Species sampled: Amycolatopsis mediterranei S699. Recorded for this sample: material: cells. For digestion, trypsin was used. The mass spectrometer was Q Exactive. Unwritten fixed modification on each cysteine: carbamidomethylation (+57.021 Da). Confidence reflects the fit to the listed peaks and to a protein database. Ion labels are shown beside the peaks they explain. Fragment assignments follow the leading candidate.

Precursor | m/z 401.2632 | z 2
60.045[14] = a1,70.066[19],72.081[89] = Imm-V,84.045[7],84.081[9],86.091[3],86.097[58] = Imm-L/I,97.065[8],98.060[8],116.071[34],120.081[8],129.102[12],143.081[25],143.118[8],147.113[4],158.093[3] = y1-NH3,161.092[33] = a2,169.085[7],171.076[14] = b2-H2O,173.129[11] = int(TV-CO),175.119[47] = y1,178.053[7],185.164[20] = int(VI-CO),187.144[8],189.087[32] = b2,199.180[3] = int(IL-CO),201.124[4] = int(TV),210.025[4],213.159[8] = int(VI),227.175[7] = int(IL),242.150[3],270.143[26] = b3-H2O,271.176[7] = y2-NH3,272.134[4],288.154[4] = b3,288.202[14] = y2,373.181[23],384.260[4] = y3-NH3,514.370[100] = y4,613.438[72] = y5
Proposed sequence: STVILLR
ID confidence: fairly confident, 95%
Alternative assignments: n/a
Calculated mass: 800.5120 Da
Error: -0.2 ppm
Share of listed intensity explained: 74%
Protein: Phosphoglycerate mutase (RAM_23610, A0A9R0NYZ6)
Protein's organism: Amycolatopsis mediterranei
Residues whose order the peaks leave open: S1-T2